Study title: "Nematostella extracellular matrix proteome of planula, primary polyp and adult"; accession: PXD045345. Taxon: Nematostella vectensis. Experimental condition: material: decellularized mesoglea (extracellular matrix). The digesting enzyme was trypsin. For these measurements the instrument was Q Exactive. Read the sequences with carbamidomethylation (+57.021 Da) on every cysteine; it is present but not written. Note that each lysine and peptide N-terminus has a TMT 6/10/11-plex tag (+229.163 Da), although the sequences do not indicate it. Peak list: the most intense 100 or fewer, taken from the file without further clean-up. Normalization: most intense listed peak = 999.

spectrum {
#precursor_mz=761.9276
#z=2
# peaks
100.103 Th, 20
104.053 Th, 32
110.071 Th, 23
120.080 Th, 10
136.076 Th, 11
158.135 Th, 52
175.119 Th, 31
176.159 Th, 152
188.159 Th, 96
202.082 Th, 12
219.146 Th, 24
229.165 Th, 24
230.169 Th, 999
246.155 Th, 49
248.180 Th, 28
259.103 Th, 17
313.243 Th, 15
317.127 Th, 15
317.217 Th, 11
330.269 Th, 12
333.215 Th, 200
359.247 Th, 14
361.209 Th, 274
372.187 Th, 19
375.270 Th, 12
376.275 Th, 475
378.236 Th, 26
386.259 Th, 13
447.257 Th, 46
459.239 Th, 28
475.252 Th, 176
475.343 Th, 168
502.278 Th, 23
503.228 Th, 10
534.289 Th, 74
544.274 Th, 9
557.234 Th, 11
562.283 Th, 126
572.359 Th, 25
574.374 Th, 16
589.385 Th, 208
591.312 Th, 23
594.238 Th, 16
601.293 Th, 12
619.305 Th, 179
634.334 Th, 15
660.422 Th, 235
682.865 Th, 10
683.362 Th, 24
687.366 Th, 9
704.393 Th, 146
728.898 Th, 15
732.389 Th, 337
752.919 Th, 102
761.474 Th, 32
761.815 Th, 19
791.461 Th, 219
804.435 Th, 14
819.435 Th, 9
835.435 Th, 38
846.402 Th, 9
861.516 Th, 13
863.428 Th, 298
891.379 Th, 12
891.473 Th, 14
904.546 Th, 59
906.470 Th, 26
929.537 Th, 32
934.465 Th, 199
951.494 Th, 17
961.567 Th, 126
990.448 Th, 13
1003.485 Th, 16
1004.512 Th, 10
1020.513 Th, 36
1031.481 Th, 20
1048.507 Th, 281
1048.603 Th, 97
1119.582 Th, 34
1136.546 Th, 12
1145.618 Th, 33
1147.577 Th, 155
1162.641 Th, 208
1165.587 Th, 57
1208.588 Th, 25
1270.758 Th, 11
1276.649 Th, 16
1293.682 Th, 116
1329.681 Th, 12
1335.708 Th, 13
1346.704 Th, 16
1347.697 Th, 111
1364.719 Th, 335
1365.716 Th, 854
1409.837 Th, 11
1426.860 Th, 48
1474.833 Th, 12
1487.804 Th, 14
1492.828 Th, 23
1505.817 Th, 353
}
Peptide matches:
- MNSGLMANVK, probability 99%
PTMs: only the fixed ones; Formula: C59[13C]8H117N15[15N]2O18S2; Calculated mass: 1521.8413 Da; Explained intensity: 66%; Protein: C2 domain-containing protein (NEMVEDRAFT_v1g86315, A7RLZ1); Location: 441-450
Interpreted peaks: 104.053 is imm(M); 202.082 is internal NS; 230.169 is whole tag; 259.103 is internal NSG; 317.127 is internal MAN; 333.215 is a(1)+; 359.247 is y(1)-NH3+; 361.209 is b(1)+; 372.187 is internal NSGL; 376.275 is y(1)+; 447.257 is a(2)+; 475.252 is b(2)+; 475.343 is y(2)+; 534.289 is a(3)+; 544.274 is b(3)-H2O+; 562.283 is b(3)+; 572.359 is y(3)-NH3+; 589.385 is y(3)+; 591.312 is a(4)+; 601.293 is b(4)-H2O+; 619.305 is b(4)+; 660.422 is y(4)+; 704.393 is a(5)+; 732.389 is b(5)+; 752.919 is precursor-H2O++; 791.461 is y(5)+; 835.435 is a(6)+; 846.402 is b(6)-NH3+; 863.428 is b(6)+; 904.546 is y(6)+; 906.470 is a(7)+; 934.465 is b(7)+; 961.567 is y(7)+; 1020.513 is a(8)+; 1031.481 is b(8)-NH3+; 1048.507 is b(8)+; 1048.603 is y(8)+; 1119.582 is a(9)+; 1145.618 is y(9)-NH3+; 1147.577 is b(9)+; 1162.641 is y(9)+